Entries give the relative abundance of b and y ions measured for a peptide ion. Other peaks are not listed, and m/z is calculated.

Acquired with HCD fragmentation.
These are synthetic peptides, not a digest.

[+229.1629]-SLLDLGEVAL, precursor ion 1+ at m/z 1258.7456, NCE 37
317.202;320 b1,
430.286;380 b2,
543.370;210 b3,
658.397;999 b4,
771.481;140 b5,
828.503;210 b6,
957.545;320 b7,
1056.614;60 b8,
1127.651;20 b9

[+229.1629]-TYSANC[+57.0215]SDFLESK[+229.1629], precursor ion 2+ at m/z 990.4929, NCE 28
331.218;559 b1,
376.276;480 y1,
463.308;979 y2,
494.281;529 b2,
581.313;440 b3,
592.350;480 y3,
652.350;310 b4,
705.434;220 y4,
766.393;300 b5,
852.503;999 y5,
967.530;180 y6,
1054.562;160 y7,
1128.483;589 b8,
1214.592;110 y8,
1275.551;160 b9,
1328.635;110 y9,
1399.672;110 y10,
1486.704;140 y11,
1517.678;140 b11

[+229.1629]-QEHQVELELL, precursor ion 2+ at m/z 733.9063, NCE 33
132.102;20 y1,
245.186;60 y2,
358.229;10 b1,
426.232;340 b5++,
487.271;50 b2,
490.754;999 b6++,
547.296;410 b7++,
611.817;559 b8++,
624.330;130 b3,
668.359;70 b9++,
752.389;120 b4,
851.457;90 b5,
980.500;80 b6,
1093.584;40 b7,
1222.627;30 b8

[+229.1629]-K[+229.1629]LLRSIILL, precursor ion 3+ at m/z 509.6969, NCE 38
132.102;310 y1,
245.186;360 y2,
294.218;70 b1++,
350.760;50 b2++,
407.302;90 b3++,
485.352;100 b4++,
528.868;200 b5++,
585.410;779 b6++,
641.952;999 b7++,
698.494;340 b8++,
827.571;50 y7,
940.655;70 y8

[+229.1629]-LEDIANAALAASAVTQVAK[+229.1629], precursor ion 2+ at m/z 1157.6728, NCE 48
343.254;190 b1,
376.276;160 y1,
447.313;140 y2,
472.297;190 b2,
546.381;60 y3,
587.324;999 b3,
674.440;30 y4,
700.408;220 b4,
771.445;190 b5,
772.454;30 y14++,
775.488;30 y5,
874.556;10 y6,
885.488;200 b6,
956.525;140 b7,
1027.562;110 b8,
1140.646;20 b9

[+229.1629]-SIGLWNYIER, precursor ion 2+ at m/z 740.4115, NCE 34
175.119;999 y1,
304.162;140 y2,
317.202;460 b1,
430.286;270 b2,
487.308;290 b3,
580.309;90 y4,
600.392;569 b4,
694.352;130 y5,
786.471;400 b5,
880.431;260 y6,
900.514;669 b6,
993.515;70 y7,
1050.537;470 y8,
1063.577;350 b7,
1163.621;420 y9,
1176.661;250 b8,
1305.704;380 b9

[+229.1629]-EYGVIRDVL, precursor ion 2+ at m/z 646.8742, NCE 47
132.102;50 y1,
231.170;80 y2,
359.213;480 b1,
474.279;80 b6++,
502.298;90 y4,
522.276;220 b2,
531.793;120 b7++,
579.298;999 b3,
615.382;40 y5,
678.366;729 b4,
714.451;20 y6,
771.472;50 y7,
791.450;110 b5,
934.536;130 y8

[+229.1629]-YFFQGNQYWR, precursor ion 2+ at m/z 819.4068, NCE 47
175.119;639 y1,
361.198;130 y2,
393.234;999 b1,
524.262;50 y3,
540.302;709 b2,
652.320;20 y4,
687.370;240 b3,
815.429;100 b4,
823.385;30 y6,
872.450;70 b5,
986.493;50 b6,
1098.512;20 y8

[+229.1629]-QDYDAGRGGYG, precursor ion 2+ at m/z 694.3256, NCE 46
239.103;230 y2,
296.124;30 y3,
353.146;40 y4,
358.229;340 b1,
473.256;739 b2,
509.247;70 y5,
518.256;20 b7++,
566.268;90 y6,
636.319;120 b3,
637.305;999 y7,
751.346;579 b4,
752.332;210 y8,
822.383;100 b5,
879.405;90 b6,
915.396;200 y9,
1030.422;40 y10

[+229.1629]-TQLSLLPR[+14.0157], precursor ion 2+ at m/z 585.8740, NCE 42
189.135;440 y1,
286.187;330 y2,
331.218;330 b1,
399.271;60 y3,
459.276;410 b2,
512.355;70 y4,
572.361;350 b3,
599.388;160 y5,
659.393;999 b4,
712.472;120 y6,
772.477;669 b5,
840.530;130 y7,
885.561;220 b6

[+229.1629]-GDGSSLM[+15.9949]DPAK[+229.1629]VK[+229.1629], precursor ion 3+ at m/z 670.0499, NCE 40
287.192;30 b1,
376.276;170 y1,
402.219;160 b2,
416.805;40 y3++,
452.323;40 y4++,
459.240;30 b3,
475.344;100 y2,
500.850;999 y5++,
546.272;60 b4,
558.363;20 y6++,
633.304;130 b5,
746.388;80 b6,
832.602;30 y3,
903.639;20 y4,
1000.692;80 y5,
1008.451;40 b8,
1115.719;10 y6,
1632.867;20 b12

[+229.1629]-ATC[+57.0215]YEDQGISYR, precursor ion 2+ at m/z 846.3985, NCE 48
175.119;999 y1,
301.207;779 b1,
338.182;220 y2,
402.255;460 b2,
425.214;190 y3,
538.298;60 y4,
562.286;729 b3,
595.320;120 y5,
723.378;480 y6,
725.349;270 b4,
838.405;70 y7,
854.392;150 b5,
969.419;290 b6,
1097.477;70 b7,
1154.499;30 b8

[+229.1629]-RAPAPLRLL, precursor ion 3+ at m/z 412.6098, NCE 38
132.102;90 y1,
193.639;609 b1++,
229.158;110 b2++,
245.186;60 y2,
277.684;70 b3++,
306.216;150 y5++,
313.203;539 b4++,
361.729;240 b5++,
386.271;60 b1,
390.261;10 y7++,
401.287;120 y3,
418.271;340 b6++,
457.308;10 b2,
514.371;250 y4,
554.361;50 b3,
611.424;999 y5,
625.398;80 b4,
682.461;140 y6,
779.514;260 y7,
835.535;30 b6,
850.551;110 y8